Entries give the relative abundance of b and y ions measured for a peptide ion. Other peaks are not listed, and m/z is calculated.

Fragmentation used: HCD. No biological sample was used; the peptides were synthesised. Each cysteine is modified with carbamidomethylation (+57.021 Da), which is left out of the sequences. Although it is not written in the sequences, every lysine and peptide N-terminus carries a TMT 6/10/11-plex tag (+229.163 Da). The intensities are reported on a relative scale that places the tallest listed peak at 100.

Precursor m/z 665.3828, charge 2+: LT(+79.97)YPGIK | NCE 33
x=322.221, abundance=2, id=y4 2+
x=343.254, abundance=37, id=b1
x=376.276, abundance=28, id=y1
x=489.360, abundance=4, id=y2
x=524.268, abundance=24, id=b2
x=546.381, abundance=7, id=y3
x=643.434, abundance=100, id=y4
x=687.332, abundance=9, id=b3
x=806.497, abundance=57, id=y5
x=954.490, abundance=2, id=b6

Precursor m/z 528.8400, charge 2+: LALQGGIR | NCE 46
x=175.119, abundance=85, id=y1
x=288.203, abundance=5, id=y2
x=343.254, abundance=58, id=b1
x=345.224, abundance=6, id=y3
x=402.246, abundance=15, id=y4
x=414.291, abundance=100, id=b2
x=527.375, abundance=58, id=b3
x=530.305, abundance=10, id=y5
x=643.389, abundance=10, id=y6
x=655.434, abundance=17, id=b4
x=712.456, abundance=18, id=b5
x=714.426, abundance=24, id=y7
x=769.477, abundance=21, id=b6

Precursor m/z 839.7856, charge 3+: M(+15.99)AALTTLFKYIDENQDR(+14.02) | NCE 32
x=189.135, abundance=100, id=y1
x=377.206, abundance=18, id=b1
x=448.243, abundance=6, id=b2
x=519.280, abundance=8, id=b3
x=546.263, abundance=25, id=y4
x=632.364, abundance=8, id=b4
x=675.306, abundance=83, id=y5
x=712.373, abundance=13, id=y9 2+
x=726.438, abundance=34, id=b9 2+
x=733.412, abundance=5, id=b5
x=785.907, abundance=17, id=y10 2+
x=790.333, abundance=20, id=y6
x=807.970, abundance=26, id=b10 2+
x=834.459, abundance=37, id=b6
x=842.449, abundance=10, id=y11 2+
x=864.512, abundance=17, id=b11 2+
x=892.973, abundance=17, id=y12 2+
x=903.417, abundance=17, id=y7
x=922.026, abundance=55, id=b12 2+
x=943.497, abundance=23, id=y13 2+
x=947.543, abundance=6, id=b7
x=986.547, abundance=9, id=b13 2+
x=1000.039, abundance=11, id=y14 2+
x=1035.557, abundance=24, id=y15 2+
x=1066.480, abundance=19, id=y8
x=1071.076, abundance=41, id=y16 2+
x=1165.111, abundance=25, id=b16 2+
x=1423.738, abundance=7, id=y9

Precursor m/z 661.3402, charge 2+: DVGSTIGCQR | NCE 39
x=175.119, abundance=98, id=y1
x=303.178, abundance=12, id=y2
x=345.197, abundance=100, id=b1
x=444.266, abundance=26, id=b2
x=463.208, abundance=6, id=y3
x=501.287, abundance=19, id=b3
x=520.230, abundance=17, id=y4
x=588.319, abundance=21, id=b4
x=633.314, abundance=12, id=y5
x=689.367, abundance=64, id=b5
x=734.361, abundance=11, id=y6
x=802.451, abundance=27, id=b6
x=821.393, abundance=10, id=y7
x=859.472, abundance=29, id=b7
x=878.415, abundance=39, id=y8
x=977.483, abundance=70, id=y9
x=1019.503, abundance=11, id=b8
x=1147.562, abundance=12, id=b9

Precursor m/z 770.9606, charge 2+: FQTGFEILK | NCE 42
x=376.276, abundance=86, id=y1
x=377.239, abundance=100, id=b1
x=489.360, abundance=48, id=y2
x=505.297, abundance=73, id=b2
x=602.444, abundance=23, id=y3
x=606.345, abundance=25, id=b3
x=663.366, abundance=47, id=b4
x=731.486, abundance=8, id=y4
x=810.435, abundance=45, id=b5
x=878.555, abundance=4, id=y5
x=935.576, abundance=9, id=y6
x=939.477, abundance=68, id=b6
x=1036.624, abundance=6, id=y7
x=1052.561, abundance=12, id=b7
x=1164.683, abundance=2, id=y8
x=1165.646, abundance=4, id=b8

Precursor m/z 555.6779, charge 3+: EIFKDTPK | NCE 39
x=237.168, abundance=1, id=y2 2+
x=359.213, abundance=38, id=b1
x=376.276, abundance=24, id=y1
x=472.297, abundance=17, id=b2
x=473.328, abundance=44, id=y2
x=488.815, abundance=7, id=b4 2+
x=523.834, abundance=8, id=y5 2+
x=546.329, abundance=100, id=b5 2+
x=574.376, abundance=40, id=y3
x=596.853, abundance=14, id=b6 2+
x=597.368, abundance=21, id=y6 2+
x=619.365, abundance=7, id=b3
x=645.379, abundance=3, id=b7 2+
x=653.910, abundance=20, id=y7 2+
x=689.403, abundance=10, id=y4
x=1091.650, abundance=3, id=b5
x=1192.698, abundance=2, id=b6

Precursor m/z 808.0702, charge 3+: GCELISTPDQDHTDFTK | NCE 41
x=287.192, abundance=8, id=b1
x=376.276, abundance=37, id=y1
x=447.222, abundance=18, id=b2
x=477.323, abundance=26, id=y2
x=489.266, abundance=2, id=y6 2+
x=576.265, abundance=100, id=b3
x=624.392, abundance=35, id=y3
x=689.349, abundance=82, id=b4
x=739.419, abundance=22, id=y4
x=802.433, abundance=33, id=b5
x=840.466, abundance=21, id=y5
x=889.465, abundance=18, id=b6
x=977.525, abundance=6, id=y6
x=990.513, abundance=6, id=b7
x=1092.552, abundance=1, id=y7
x=1202.592, abundance=4, id=b9
x=1432.691, abundance=1, id=y10
x=1445.678, abundance=2, id=b11

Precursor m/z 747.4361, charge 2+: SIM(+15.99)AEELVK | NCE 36
x=317.202, abundance=55, id=b1
x=376.276, abundance=100, id=y1
x=430.286, abundance=57, id=b2
x=475.344, abundance=40, id=y2
x=577.322, abundance=15, id=b3
x=588.428, abundance=39, id=y3
x=648.359, abundance=7, id=b4
x=717.471, abundance=37, id=y4
x=777.401, abundance=12, id=b5
x=846.513, abundance=24, id=y5
x=906.444, abundance=20, id=b6
x=917.551, abundance=36, id=y6
x=1019.528, abundance=21, id=b7
x=1064.586, abundance=8, id=y7
x=1118.596, abundance=13, id=b8

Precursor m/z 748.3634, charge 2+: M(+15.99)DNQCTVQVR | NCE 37
x=175.119, abundance=85, id=y1
x=274.187, abundance=13, id=y2
x=377.206, abundance=8, id=b1
x=402.246, abundance=12, id=y3
x=492.233, abundance=14, id=b2
x=501.314, abundance=15, id=y4
x=602.362, abundance=15, id=y5
x=606.275, abundance=5, id=b3
x=734.334, abundance=11, id=b4
x=762.393, abundance=17, id=y6
x=890.451, abundance=17, id=y7
x=894.365, abundance=6, id=b5
x=995.412, abundance=12, id=b6
x=1004.494, abundance=100, id=y8
x=1094.481, abundance=10, id=b7
x=1119.521, abundance=42, id=y9

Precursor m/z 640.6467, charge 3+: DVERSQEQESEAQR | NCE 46
x=175.119, abundance=100, id=y1
x=303.178, abundance=12, id=y2
x=345.197, abundance=68, id=b1
x=365.208, abundance=13, id=b4 2+
x=374.215, abundance=49, id=y3
x=408.724, abundance=4, id=b5 2+
x=444.266, abundance=49, id=b2
x=472.754, abundance=10, id=b6 2+
x=503.257, abundance=11, id=y4
x=537.275, abundance=26, id=b7 2+
x=573.308, abundance=46, id=b3
x=590.289, abundance=37, id=y5
x=601.304, abundance=27, id=b8 2+
x=665.825, abundance=34, id=b9 2+
x=674.316, abundance=6, id=y11 2+
x=709.341, abundance=18, id=b10 2+
x=719.332, abundance=22, id=y6
x=738.837, abundance=2, id=y12 2+
x=773.863, abundance=12, id=b11 2+
x=788.372, abundance=13, id=y13 2+
x=809.381, abundance=2, id=b12 2+
x=816.441, abundance=6, id=b5
x=847.390, abundance=18, id=y7
x=873.411, abundance=3, id=b13 2+
x=976.433, abundance=12, id=y8
x=1104.492, abundance=4, id=y9
x=1191.524, abundance=12, id=y10